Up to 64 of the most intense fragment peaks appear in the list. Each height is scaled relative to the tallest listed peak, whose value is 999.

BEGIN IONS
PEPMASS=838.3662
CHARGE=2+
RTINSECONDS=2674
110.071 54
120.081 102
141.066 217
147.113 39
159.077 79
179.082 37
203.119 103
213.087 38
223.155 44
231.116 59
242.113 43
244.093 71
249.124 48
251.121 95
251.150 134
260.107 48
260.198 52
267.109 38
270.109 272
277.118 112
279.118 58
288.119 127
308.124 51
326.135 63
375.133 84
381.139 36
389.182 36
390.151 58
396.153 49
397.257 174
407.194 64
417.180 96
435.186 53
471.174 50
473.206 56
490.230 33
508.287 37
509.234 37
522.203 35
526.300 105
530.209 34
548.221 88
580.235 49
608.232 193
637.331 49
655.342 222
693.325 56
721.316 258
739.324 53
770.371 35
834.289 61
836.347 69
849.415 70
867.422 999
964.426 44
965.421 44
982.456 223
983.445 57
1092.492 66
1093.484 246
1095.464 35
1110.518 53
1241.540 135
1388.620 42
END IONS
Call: GTEFMQDPDEEHLK
Assignment confidence: 99%
Formula: C71H106N18O27S | Calculated monoisotopic mass: 1674.7196 Da | Precursor error: -1.0 ppm | Share of listed intensity explained: 83% | Cleavages seen: 12 of 13 | Source protein: PDZ and LIM domain protein 7 (PDLIM7, Q9NR12) | Measured neutral mass: 1674.718 Da
Labelled peaks: [(147.113, "y1"), (260.198, "y2"), (397.257, "y3"), (526.300, "y4"), (655.342, "y5"), (770.371, "y6"), (867.422, "y7"), (982.456, "y8"), (1110.518, "y9"), (1241.540, "y10"), (1388.620, "y11"), (159.077, "b2"), (288.119, "b3"), (435.186, "b4"), (508.287, "y4-18"), (637.331, "y5-18"), (849.415, "y7-18"), (965.421, "y8-17"), (1092.492, "y9-18"), (1093.484, "y9-17"), (141.066, "b2-18"), (270.109, "b3-18"), (417.180, "b4-18"), (548.221, "b5-18"), (407.194, "a4"), (213.087, "int DP"), (223.155, "int HL-28"), (244.093, "int QD"), (249.124, "int EF-28"), (251.121, "int FM-28"), (251.150, "int HL"), (260.107, "int MQ"), (267.109, "int EH"), (277.118, "int EF"), (279.118, "int FM"), (375.133, "int MQD"), (396.153, "int EEH"), (471.174, "int PDEE"), (509.234, "int EEHL"), (522.203, "int FMQD"), (608.232, "int PDEEH"), (721.316, "int PDEEHL"), (110.071, "H immonium"), (120.081, "F immonium")]

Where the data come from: The sample originates from Homo sapiens. Spectra were acquired by HCD fragmentation.